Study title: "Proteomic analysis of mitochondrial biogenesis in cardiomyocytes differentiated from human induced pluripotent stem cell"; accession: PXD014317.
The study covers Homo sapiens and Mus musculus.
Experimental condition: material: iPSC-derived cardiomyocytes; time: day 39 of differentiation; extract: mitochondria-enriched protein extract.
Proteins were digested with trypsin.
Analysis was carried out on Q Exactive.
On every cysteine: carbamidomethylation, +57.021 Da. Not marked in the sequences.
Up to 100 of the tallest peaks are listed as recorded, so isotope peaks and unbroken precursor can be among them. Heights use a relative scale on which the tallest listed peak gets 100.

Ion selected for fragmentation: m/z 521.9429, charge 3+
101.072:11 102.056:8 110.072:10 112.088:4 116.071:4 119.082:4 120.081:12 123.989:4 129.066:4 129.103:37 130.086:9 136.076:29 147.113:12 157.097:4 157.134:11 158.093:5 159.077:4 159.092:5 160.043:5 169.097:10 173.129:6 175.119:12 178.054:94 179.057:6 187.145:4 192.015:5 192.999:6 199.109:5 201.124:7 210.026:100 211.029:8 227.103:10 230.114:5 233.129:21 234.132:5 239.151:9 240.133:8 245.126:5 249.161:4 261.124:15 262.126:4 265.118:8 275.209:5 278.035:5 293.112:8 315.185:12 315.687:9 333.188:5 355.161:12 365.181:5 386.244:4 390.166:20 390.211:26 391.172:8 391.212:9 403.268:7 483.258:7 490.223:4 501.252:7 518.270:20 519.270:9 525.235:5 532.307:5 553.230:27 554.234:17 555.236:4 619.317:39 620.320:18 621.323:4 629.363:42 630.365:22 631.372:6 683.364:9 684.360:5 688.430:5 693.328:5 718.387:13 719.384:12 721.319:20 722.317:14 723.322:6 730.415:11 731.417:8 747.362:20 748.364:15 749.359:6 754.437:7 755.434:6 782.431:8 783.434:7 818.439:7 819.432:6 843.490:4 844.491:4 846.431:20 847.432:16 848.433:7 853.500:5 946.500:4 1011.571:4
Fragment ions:
y1 +K: 147.113
y2 +K: 275.209
y3 +Q: 403.268
y4 +E: 532.307
y5 +P: 629.363
y5^2: 315.185
y6 +T: 730.415
y7 +L: 843.490
y9 +PA: 1011.571
b2 +[+42.0106]-SY: 293.112
b3 +P: 390.166
b4 +Y: 553.230
b6 +PA: 721.319
y1-18: 129.103
y1-17: 130.086
y3-17: 386.244
a1: 102.056
a2: 265.118
a4: 525.235
a6: 693.328
internal PEQ: 355.161
internal PEQK: 483.258
imm. Q: 101.072
imm. Y: 136.076
y5^2+i: 315.687
b3+i: 391.172
b4+i: 554.234
b4+2i: 555.236
y5+i: 630.365
y5+2i: 631.372
b6+i: 722.317
b6+2i: 723.322
y6+i: 731.417
y7+i: 844.491
ID: [+42.0106]-SYPYPALTPEQKK
Match probability: 0.99
Modified residues: acetylation on the N-terminus | Elemental formula: C73H110N16O22 | Monoisotopic mass: 1562.7981 Da | Mass error: +5.6 ppm | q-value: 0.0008 | From protein: Fructose-bisphosphate aldolase (Aldoart2, A6ZI47) | Residues: 2-14 | Taxon: Mus musculus | Observed mass: 1562.807 Da | Residues the ladder does not order: S1-Y2, P5-A6
Likely co-fragmented peptide: RM[+15.9949]WVTGVVTQGASR, charge 3, m/z 521.94; its peaks: y1 175.119, y3 333.188, y4 390.211, b3 490.223, y5 518.270, y6 619.317, y7 718.387, b6 747.362, b7 846.431